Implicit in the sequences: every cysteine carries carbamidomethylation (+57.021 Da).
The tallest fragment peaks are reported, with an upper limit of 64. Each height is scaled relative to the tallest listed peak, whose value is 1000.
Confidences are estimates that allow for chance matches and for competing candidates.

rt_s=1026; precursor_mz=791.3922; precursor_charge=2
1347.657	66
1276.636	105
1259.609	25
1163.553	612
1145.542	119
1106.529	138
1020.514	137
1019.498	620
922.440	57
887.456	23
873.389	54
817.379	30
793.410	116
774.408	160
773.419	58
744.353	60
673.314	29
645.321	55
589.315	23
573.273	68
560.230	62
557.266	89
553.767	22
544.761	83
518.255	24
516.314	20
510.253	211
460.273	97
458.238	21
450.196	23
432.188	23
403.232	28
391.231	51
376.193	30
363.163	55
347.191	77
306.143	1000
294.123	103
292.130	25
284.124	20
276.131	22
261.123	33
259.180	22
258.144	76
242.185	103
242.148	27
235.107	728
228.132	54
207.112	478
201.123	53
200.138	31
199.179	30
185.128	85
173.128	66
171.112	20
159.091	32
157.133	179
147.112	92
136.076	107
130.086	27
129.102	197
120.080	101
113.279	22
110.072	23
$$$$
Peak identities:
* 120.080 = imm(F)
* 129.102 = y1-H2O
* 130.086 = y1-NH3
* 147.112 = y1
* 157.133 = internal-AI-CO
* 171.112 = internal-IG
* 185.128 = internal-AI
* 207.112 = a2
* 235.107 = b2
* 242.148 = internal-AIG
* 258.144 = y2-H2O
* 284.124 = internal-PEG
* 306.143 = b3
* 347.191 = y3
* 458.238 = b5-H2O
* 460.273 = y4
* 510.253 = y9++
* 544.761 = y10-H2O++
* 553.767 = y10++
* 560.230 = internal-PEGFE
* 573.273 = y11-H2O++
* 589.315 = y5
* 673.314 = internal-PEGFEL
* 793.410 = y7
* 922.440 = y8
* 1019.498 = y9
* 1106.529 = y10
* 1145.542 = y11-H2O
* 1163.553 = y11
* 1259.609 = y12-NH3
* 1276.636 = y12
Candidates, best first:
1. SFAIGSPEGFELAEK | confident
Modifications: none
Elemental formula: C72H108N16O24
Calculated monoisotopic mass: 1580.7722 Da
Precursor mass error: -1.5 ppm
Intensity explained: 76%
Bond coverage: 11 of 14
Protein match: Dynein heavy chain, cytoplasmic (dhcA, P34036)
Position in protein: 4159-4173
Organism: Dictyostelium discoideum

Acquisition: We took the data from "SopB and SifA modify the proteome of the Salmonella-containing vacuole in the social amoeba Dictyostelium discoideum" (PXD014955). The study's record names Dictyostelium discoideum and Salmonella enterica subsp. enterica serovar Typhimurium str. 14028S. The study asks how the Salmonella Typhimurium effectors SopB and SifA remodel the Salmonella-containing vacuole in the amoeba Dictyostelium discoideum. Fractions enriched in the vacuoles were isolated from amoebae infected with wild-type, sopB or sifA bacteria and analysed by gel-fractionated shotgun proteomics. The sample: fraction: gel slice 2. enzyme=trypsin. Setup: Q Exactive, HCD.